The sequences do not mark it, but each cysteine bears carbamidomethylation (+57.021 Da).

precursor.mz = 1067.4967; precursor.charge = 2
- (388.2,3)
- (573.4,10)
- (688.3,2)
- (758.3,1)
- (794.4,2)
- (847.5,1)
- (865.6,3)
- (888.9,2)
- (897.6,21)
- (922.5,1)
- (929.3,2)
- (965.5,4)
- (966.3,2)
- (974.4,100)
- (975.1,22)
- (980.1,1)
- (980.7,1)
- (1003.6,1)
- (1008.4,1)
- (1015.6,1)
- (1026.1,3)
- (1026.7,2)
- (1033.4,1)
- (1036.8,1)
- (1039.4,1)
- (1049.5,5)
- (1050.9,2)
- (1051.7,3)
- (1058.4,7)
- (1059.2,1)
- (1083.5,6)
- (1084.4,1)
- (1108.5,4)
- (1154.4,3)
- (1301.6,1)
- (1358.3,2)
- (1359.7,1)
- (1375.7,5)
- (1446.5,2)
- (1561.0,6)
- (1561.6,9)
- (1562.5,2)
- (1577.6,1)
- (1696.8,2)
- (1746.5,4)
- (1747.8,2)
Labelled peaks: 388.2 is y4 | 573.4 is y6 | 1026.7 is y11 | 1083.5 is y12 | 1154.4 is y13 | 897.6 is y20^2 | 974.4 is y22^2 | 1051.7 is b12 | 1108.5 is b13 | 1375.7 is b16 | 1561.6 is b18 | 965.5 is y22-18^2 | 1058.4 is parent-18^2 | 1084.4 is y12 iso1 | 1562.5 is b18 iso1
Top hit: GEPGPPGP[Oxidation]AGFAGPP[Oxidation]GADGQPGAK[Oxidation]
Match probability: 30%
Other contenders: GEPGPP[Oxidation]GPAGFAGPP[Oxidation]GADGQPGAK[Oxidation] (prob. 30%); GEPGP[Oxidation]PGPAGFAGPP[Oxidation]GADGQPGAK[Oxidation] (prob. 10%); GEPGPPGP[Oxidation]AGFAGP[Oxidation]PGADGQPGAK[Oxidation] (prob. 10%)
Protein match: Collagen alpha-1(I) chain (COL1A1, P02452) | Position in protein: 803-826 | Organism: Homo sapiens | Measured neutral mass: 2132.979 Da

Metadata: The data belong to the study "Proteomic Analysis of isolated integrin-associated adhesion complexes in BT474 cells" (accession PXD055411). organism=Homo sapiens. Conditions of this sample: strain: BT474; material: isolated integrin-associated adhesion complexes. The data come from LTQ FT. The fragment scans are low resolution (about ±0.5 m/z).